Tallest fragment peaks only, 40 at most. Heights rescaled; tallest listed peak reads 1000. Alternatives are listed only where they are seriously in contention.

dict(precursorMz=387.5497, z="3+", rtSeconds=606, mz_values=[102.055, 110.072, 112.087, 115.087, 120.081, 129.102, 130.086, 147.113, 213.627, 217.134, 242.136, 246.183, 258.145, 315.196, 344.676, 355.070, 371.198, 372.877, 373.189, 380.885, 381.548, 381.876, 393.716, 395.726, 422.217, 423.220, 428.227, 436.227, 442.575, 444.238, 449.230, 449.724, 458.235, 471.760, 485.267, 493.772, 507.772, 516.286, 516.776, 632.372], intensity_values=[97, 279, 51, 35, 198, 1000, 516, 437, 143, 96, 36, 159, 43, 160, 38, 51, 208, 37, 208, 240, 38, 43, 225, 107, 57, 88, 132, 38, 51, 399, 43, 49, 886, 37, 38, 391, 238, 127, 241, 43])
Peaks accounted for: 147.113 y1 +K | 246.183 y2 +V | 632.372 y5 +TRE | 395.726 y7(2+) +GT | 371.198 b3 +RVD | 428.227 b4 +G | 393.716 b7(2+) +TTR | 458.235 b8(2+) +E | 507.772 b9(2+) +V | 129.102 y1-H2O | 130.086 y1-NH3 | 444.238 y8-H2O(2+) | 493.772 y9-H2O(2+) | 120.081 b2-NH3(2+) | 449.230 b8-H2O(2+) | 449.724 b8-NH3(2+) | 381.548 precursor-H2O(3+) | 381.876 precursor-NH3(3+) | 102.055 immonium E | 112.087 immonium R-NH3
Assignment: RVDGTTREVK
Estimated confidence: highly likely, 90%
PTMs: none; Elemental formula: C47H85N17O17; Error: -3.2 ppm; Bonds covered: 6 of 9; Taxon: Mus musculus; Measured neutral mass: 1159.627 Da

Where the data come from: The sample is from Mus musculus. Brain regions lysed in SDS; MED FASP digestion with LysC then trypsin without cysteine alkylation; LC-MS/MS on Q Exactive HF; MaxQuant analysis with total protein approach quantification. Recorded for this sample: strain: C57BL/10J; extract: SDS lysate, MED FASP LysC and trypsin digest. Digestion of the proteins employed trypsin. Spectra from Q Exactive HF, fragmentation method HCD.